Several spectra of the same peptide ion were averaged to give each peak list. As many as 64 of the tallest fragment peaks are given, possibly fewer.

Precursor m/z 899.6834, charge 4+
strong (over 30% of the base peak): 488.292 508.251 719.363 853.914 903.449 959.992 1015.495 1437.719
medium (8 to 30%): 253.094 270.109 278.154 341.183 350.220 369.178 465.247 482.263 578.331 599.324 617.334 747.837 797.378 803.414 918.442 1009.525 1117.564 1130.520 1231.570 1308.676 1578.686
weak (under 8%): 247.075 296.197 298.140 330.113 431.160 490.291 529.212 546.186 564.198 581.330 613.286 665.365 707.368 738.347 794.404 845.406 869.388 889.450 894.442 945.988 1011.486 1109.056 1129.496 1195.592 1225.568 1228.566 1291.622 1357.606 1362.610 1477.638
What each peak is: internal DM at 247.075; internal HD at 253.094; internal PGD at 270.109; y2 at 278.154; b3 at 350.220; internal PGDV at 369.178; internal DWE at 431.160; b4 at 465.247; internal PGDVL at 482.263; y4 at 488.292; y8^2+ at 508.251; b5 at 578.331; internal PGDVLV at 581.330; y5-H2O at 599.324; y5 at 617.334; b6 at 665.365; b12^2+ at 719.363; internal PDWEPI at 738.347; b7 at 794.404; y6 at 803.414; b15-NH3^2+ at 845.406; b15^2+ at 853.914; b16-H2O^2+ at 894.442; b16^2+ at 903.449; y7 at 918.442; b17^2+ at 959.992; b18^2+ at 1009.525; y8 at 1015.495; b20-NH3^2+ at 1109.056; b20^2+ at 1117.564; y9 at 1130.520; b10 at 1195.592; y10 at 1231.570; b11 at 1308.676; y11 at 1362.610; b12 at 1437.719; y12 at 1477.638; y13 at 1578.686
Leading candidate: VIHDISEMNRIEPGDVLVTDMTDPDWEPIMK (confidence 0.99)
Formula: C156H247N39O52S3 | Monoisotopic mass: 3594.7044 Da | Bonds covered: 22 of 30 | Protein match: Phosphoenolpyruvate synthase (ppsA, P23538) | Location: 376-406 | Order not shown by the fragments: V1-H3, M8-R10, P13-D15, P28-I29, M30-K31

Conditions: This one is from Escherichia coli. Fragmentation | HCD.